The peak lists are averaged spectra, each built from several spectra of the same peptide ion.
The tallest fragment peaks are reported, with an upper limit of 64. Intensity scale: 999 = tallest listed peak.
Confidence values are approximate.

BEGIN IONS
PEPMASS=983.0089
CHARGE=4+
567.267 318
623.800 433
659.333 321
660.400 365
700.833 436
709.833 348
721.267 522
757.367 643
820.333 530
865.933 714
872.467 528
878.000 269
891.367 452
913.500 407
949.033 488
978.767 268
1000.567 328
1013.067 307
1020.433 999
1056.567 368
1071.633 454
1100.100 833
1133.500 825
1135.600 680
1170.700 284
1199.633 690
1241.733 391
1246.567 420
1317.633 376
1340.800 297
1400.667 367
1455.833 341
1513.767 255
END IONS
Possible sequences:
1. Q(pyro)VHDEEVAELLATLQASSQAAAEVDVAVAKPDLTSALR (0.99)
Modifications: cyclisation to pyroglutamate on Q1; Molecular formula: C169H278N46O61; Calculated monoisotopic mass: 3928.0066 Da; Cleavages seen: 24 of 37; Taxon: Rattus norvegicus
Fragment annotation: 567.267 [b10++] | 623.800 [b11++] | 659.333 [b12++] | 660.400 [y6] | 700.833 [b13-H2O++] | 709.833 [b13++] | 721.267 [b6] | 757.367 [b14-H2O++] | 820.333 [b7] | 865.933 [b16++] | 872.467 [y8] | 878.000 [y17++] | 891.367 [b8] | 913.500 [y18++] | 949.033 [y19++] | 978.767 [prec-NH3++++] | 1000.567 [y9] | 1013.067 [y20++] | 1020.433 [b9] | 1056.567 [y21++] | 1071.633 [y10] | 1100.100 [y22++] | 1133.500 [b10] | 1135.600 [y23++] | 1170.700 [y11] | 1199.633 [y24++] | 1241.733 [y12] | 1246.567 [b11] | 1317.633 [b12] | 1340.800 [y13] | 1400.667 [b13-H2O] | 1455.833 [y14] | 1513.767 [b14-H2O]

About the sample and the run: Taxonomy: Rattus norvegicus. Note that fragmentation was by CID.